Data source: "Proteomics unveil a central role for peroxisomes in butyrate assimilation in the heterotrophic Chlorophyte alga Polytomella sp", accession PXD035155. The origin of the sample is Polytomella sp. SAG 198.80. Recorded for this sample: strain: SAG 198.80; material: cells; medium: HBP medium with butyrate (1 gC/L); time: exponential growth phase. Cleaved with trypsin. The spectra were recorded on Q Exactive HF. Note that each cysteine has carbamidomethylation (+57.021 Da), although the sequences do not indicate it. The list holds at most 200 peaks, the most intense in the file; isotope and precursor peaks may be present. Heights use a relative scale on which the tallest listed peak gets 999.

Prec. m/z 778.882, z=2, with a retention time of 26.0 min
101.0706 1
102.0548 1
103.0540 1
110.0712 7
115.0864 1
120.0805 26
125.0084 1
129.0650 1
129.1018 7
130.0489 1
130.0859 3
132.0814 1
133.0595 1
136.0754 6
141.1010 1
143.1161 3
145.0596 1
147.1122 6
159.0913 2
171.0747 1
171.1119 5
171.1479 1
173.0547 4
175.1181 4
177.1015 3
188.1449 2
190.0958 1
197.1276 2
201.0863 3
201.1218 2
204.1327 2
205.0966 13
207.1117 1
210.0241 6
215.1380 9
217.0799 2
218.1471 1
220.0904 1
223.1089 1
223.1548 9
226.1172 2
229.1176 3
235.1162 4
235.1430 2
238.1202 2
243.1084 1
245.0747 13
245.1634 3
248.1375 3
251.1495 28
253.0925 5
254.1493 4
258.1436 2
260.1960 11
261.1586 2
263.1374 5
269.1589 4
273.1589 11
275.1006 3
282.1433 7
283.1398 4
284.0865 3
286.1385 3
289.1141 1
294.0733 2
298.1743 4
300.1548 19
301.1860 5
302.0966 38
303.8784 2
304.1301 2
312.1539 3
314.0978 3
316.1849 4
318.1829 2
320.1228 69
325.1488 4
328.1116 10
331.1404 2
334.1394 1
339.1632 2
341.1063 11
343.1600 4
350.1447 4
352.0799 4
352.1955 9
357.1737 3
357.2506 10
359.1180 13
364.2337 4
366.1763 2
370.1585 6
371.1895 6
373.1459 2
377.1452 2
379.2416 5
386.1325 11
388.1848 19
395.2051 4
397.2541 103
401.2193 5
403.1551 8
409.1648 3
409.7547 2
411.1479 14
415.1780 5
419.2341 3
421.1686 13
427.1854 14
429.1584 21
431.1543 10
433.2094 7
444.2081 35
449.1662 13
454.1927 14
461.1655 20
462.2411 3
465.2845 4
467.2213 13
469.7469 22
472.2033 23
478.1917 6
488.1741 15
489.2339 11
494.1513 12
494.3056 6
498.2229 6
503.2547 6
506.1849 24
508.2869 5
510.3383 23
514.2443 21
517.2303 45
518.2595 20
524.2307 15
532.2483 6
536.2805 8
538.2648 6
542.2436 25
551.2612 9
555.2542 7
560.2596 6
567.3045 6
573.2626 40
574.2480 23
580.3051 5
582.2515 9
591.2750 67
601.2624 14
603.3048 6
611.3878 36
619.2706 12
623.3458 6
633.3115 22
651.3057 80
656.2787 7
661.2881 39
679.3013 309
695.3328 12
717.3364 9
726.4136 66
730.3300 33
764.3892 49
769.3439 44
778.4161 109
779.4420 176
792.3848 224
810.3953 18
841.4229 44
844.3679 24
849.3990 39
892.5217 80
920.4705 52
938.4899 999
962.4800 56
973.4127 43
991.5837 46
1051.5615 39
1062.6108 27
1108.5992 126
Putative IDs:
1. FGDEGLPDDTIHIK (0.99)
Backbone bonds with an ion: 11 of 13
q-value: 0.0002
Stretches of unproven order: F1-G2, P7-D8
Ions assigned: immonium E at 102.0548, immonium H at 110.0712, immonium F at 120.0805, y_1-H2O at 129.1018, y_1-NH3 at 130.0859, internal GL-CO at 143.1161, internal GD-CO at 145.0596, y_1 at 147.1122, internal GL at 171.1119, internal GD at 173.0547, a_2 at 177.1015, internal TI-H2O at 197.1276, b_2 at 205.0966, internal TI at 215.1380, internal DT at 217.0799, internal IH-CO at 223.1548, internal DE at 245.0747, internal IH at 251.1495, y_2 at 260.1960, internal EGL-H2O at 282.1433, internal GDE-H2O at 284.0865, internal EGL at 300.1548, internal GDE at 302.0966, b_3 at 320.1228, internal PDD at 328.1116, internal TIH at 352.1955, internal GDEG at 359.1180, internal IHI at 364.2337, y_3-H2O at 379.2416, y_3 at 397.2541, internal DEGL at 415.1780, a_4 at 421.1686, internal PDDT at 429.1584, b_4-H2O at 431.1543, b_4 at 449.1662, internal DTIH at 467.2213, y_8^2 at 469.7469, a_5 at 478.1917, b_5-H2O at 488.1741, b_5 at 506.1849, y_4 at 510.3383, internal PDDTI at 542.2436, a_6 at 591.2750, b_6-H2O at 601.2624, y_5 at 611.3878, b_6 at 619.2706, internal PDDTIH at 679.3013, y_6 at 726.4136, y_8-H2O at 920.4705, y_8 at 938.4899, y_10 at 1108.5992